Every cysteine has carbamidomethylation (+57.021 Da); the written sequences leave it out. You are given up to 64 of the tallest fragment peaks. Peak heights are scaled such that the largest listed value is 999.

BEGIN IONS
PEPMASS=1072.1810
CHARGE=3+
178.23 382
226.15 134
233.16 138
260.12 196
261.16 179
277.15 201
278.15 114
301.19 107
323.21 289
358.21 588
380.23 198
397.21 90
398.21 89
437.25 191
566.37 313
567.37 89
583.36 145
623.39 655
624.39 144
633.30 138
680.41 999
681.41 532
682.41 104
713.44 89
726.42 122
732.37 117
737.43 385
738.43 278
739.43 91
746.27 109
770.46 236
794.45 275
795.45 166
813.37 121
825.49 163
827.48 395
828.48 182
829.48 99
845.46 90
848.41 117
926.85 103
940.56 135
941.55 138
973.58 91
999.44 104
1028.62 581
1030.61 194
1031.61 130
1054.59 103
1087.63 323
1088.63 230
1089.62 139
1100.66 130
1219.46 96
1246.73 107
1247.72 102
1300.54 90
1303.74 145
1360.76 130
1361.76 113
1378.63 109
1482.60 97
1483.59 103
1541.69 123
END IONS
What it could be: none found

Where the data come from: The biological material was derived from Plasmodium berghei anka. Expect fragment mass errors of up to 0.5 m/z.